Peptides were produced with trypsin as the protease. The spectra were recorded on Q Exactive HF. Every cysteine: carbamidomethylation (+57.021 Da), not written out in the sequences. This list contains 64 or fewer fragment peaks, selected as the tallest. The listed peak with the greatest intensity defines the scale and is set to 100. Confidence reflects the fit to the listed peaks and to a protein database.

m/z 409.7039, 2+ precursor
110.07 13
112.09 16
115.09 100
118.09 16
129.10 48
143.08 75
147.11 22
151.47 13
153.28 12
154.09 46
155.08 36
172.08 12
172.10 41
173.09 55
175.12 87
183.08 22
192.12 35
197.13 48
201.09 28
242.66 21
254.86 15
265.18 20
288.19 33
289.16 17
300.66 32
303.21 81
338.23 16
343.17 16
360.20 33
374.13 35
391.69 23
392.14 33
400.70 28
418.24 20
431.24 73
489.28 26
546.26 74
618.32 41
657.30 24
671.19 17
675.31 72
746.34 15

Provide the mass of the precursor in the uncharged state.
From (m/z − 1.00728) × 2 we get 817.393 Da.

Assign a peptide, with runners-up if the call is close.
EAEADKR
Probability: 98%
Could also be: none

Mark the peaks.
112.09 Imm-R-NH3
173.09 a2+
175.12 y1+
183.08 b2-H2O+
201.09 b2+
300.66 y5-H2O++
303.21 y2+
400.70 precursor-H2O++
418.24 y3+
489.28 y4+
618.32 y5+